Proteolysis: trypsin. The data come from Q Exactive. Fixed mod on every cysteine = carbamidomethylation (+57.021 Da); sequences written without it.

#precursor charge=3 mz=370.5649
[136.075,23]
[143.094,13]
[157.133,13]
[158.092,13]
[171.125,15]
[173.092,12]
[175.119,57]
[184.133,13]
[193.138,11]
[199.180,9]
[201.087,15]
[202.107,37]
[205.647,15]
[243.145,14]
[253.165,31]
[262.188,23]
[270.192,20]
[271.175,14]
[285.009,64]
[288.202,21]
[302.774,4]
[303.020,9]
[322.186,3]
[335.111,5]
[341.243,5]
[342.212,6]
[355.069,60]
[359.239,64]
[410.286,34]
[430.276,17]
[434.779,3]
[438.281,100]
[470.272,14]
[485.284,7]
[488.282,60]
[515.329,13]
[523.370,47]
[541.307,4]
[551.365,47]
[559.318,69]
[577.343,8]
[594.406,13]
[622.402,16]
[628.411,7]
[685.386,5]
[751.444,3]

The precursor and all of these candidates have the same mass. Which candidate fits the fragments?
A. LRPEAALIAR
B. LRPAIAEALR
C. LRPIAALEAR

Answer: B
Ion matches (b and y): 4 for A, 10 for B and 6 for C.

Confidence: 99%
Peak annotations: y1 = 175.119 | y2 = 288.202 | y3 = 359.239 | y4 = 488.282 | y5 = 559.318 | b2 = 270.192 | b4 = 438.281 | b5 = 551.365 | b6 = 622.402 | b7 = 751.444 | y1-NH3 = 158.092 | y2-NH3 = 271.175 | y3-NH3 = 342.212 | y4-H2O = 470.272 | y5-H2O = 541.307 | b2-NH3 = 253.165 | a4 = 410.286 | a5 = 523.370 | a6 = 594.406 | internal AE-CO = 173.092 | internal AE = 201.087